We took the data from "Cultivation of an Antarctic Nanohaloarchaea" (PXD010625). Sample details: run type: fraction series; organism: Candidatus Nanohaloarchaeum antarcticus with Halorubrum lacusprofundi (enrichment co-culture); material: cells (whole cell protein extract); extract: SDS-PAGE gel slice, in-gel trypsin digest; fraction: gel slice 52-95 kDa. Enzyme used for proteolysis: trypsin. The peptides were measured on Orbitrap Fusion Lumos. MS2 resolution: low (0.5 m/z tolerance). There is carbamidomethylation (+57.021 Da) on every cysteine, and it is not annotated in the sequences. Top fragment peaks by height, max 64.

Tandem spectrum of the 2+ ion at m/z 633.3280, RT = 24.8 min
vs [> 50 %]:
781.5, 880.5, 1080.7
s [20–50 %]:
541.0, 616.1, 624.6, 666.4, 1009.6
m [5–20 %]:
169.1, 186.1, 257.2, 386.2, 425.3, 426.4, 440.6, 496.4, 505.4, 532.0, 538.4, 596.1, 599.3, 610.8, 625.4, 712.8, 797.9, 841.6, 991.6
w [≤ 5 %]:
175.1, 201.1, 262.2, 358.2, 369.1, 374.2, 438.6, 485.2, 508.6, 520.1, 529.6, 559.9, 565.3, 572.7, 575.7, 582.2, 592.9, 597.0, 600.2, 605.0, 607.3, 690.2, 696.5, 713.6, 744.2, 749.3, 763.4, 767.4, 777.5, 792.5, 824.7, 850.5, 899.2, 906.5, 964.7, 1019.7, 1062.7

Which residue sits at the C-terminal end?
Arginine, i.e. R.

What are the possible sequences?
GQAEVDKLYSR
Estimated probability: 99%

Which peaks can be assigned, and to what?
[(169.1, "b2-NH3+"), (175.1, "y1+"), (186.1, "b2+"), (257.2, "b3+"), (262.2, "y2+"), (358.2, "a4+"), (369.1, "b4-NH3+"), (386.2, "b4+"), (425.3, "y3+"), (426.4, "y3+ isotope"), (440.6, "y7++"), (485.2, "b5+"), (496.4, "y8-H2O++"), (505.4, "y8++"), (538.4, "y4+"), (541.0, "y9++"), (596.1, "y10-H2O++"), (605.0, "y10++"), (624.6, "prec-H2O++"), (666.4, "y5+"), (763.4, "y6-H2O+"), (781.5, "y6+"), (841.6, "b8+"), (880.5, "y7+"), (991.6, "y8-H2O+"), (1009.6, "y8+"), (1062.7, "y9-H2O+"), (1080.7, "y9+")]